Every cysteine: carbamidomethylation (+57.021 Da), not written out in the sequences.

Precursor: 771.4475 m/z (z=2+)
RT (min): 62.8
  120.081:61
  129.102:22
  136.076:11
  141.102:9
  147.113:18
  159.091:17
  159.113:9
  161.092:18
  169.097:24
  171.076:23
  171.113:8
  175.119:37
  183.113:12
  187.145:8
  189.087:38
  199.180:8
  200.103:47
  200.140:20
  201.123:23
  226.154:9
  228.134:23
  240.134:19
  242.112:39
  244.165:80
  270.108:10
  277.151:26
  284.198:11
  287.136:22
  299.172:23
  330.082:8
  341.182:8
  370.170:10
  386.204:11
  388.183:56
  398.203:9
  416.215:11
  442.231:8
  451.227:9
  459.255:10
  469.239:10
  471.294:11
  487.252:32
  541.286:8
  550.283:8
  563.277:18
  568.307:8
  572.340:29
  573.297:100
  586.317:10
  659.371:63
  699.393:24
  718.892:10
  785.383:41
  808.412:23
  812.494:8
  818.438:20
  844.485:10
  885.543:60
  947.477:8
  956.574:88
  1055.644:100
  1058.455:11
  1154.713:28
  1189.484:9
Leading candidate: TSAQVVALISTGGLPK (confident, 99%)
Formula: C68H120N18O22; Calculated mass: 1540.8825 Da; Explained intensity: 62%; Bonds covered: 10 of 15; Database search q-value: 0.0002; Protein's organism: Mycobacterium tuberculosis; Neutral mass: 1540.880 Da
Fragment annotation: 129.10 (y1-H2O), 147.11 (y1), 161.09 (a2), 171.08 (b2-H2O), 171.11 (int(VA)), 183.11 (int(IS-H2O)), 189.09 (b2), 200.10 (int(AQ)), 200.14 (int(QV-CO)), 201.12 (int(IS)), 226.15 (y2-H2O), 228.13 (int(QV)), 242.11 (b3-H2O), 244.17 (y2), 284.20 (int(VAL)), 287.14 (int(SAQ)), 299.17 (int(AQV)), 370.17 (b4-H2O), 386.20 (int(SAQV)), 388.18 (b4), 459.26 (a5), 469.24 (b5-H2O), 471.29 (y5), 487.25 (b5), 568.31 (b6-H2O), 572.34 (y6), 586.32 (b6), 659.37 (y7), 885.54 (y9), 956.57 (y10), 1055.64 (y11), 1154.71 (y12)

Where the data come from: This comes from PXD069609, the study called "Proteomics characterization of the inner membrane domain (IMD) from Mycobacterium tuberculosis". Sample from Mycobacterium tuberculosis TBR27. Experimental condition: material: inner membrane domain fraction; medium: Middlebrook 7H9 with OADC. The protein sample was treated with trypsin for digestion. Run on Q Exactive.